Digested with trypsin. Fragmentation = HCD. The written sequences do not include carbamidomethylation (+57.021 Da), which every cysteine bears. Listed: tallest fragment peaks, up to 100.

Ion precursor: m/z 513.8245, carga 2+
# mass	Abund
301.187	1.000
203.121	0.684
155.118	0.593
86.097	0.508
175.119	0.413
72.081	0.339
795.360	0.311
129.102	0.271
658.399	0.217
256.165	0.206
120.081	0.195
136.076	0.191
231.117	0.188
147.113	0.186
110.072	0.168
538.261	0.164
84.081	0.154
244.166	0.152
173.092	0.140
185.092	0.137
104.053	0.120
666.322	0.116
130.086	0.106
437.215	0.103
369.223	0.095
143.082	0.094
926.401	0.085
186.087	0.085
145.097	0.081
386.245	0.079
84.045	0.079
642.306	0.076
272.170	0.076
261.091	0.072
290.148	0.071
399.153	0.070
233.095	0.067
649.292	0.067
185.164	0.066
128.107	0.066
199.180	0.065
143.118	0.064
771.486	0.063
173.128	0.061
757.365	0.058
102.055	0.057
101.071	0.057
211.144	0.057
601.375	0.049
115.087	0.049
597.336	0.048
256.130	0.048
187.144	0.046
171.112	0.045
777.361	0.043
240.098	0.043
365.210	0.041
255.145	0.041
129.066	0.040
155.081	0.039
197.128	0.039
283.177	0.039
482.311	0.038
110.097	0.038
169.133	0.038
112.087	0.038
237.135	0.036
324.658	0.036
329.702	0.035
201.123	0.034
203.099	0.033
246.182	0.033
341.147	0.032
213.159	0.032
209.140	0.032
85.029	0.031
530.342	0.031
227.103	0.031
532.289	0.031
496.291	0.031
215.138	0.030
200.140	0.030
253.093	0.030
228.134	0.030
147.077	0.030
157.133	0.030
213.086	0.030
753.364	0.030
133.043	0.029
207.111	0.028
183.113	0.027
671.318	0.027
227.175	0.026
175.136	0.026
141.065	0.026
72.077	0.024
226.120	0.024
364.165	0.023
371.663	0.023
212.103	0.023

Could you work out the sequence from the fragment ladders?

The precursor ion at m/z 513.8245 carries charge 2+, so its neutral mass is 1025.634 Da.

y ladder (C-terminus first), start = water + proton (19.018):
y1 175.119: +156.101 = R
y? 530.342: +355.223 = residues left unassigned
y? 601.375: +71.033 = A
y? 658.399: +57.024 = G
y? 771.486: +113.087 = L/I
How far from the last y ion to MH+? 255.16 = a gap that could be R + V

The b series goes from the N-terminus, and its starting value is a proton (1.007):
b2 143.082: +142.075 = possibly A + A
b3 256.165: +113.083 = L/I

Result: <142.075>LLGA<355.223>R, incomplete where a mass is shown. L stands for leucine or isoleucine, which have the same mass.

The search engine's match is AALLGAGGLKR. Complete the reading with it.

Gap 142.075 -> AA (142.074)
Gap 355.223 -> GGLK (355.222)
Whole peptide: calculated 1025.635 Da, measured 1025.634.

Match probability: 95%
Labelled peaks: 175.119 -> y1 +R; 530.342 -> y5; 601.375 -> y6 +A; 301.187 -> y6 2+; 658.399 -> y7 +G; 329.702 -> y7 2+; 771.486 -> y8 +L; 386.245 -> y8 2+; 143.082 -> b2 +AA; 256.165 -> b3 +L; 115.087 -> a2; 186.087 -> int. GAG; 228.134 -> int. GGL; 84.081 -> imm K-NH3; 86.097 -> imm L/I; 112.087 -> imm R-NH3
Probably co-isolated: VMEQTFDR/2 at m/z 513.24, with 231.117 -> b2; 290.148 -> y2; 437.215 -> y3; 538.261 -> y4; 666.322 -> y5; 795.360 -> y6; 926.401 -> y7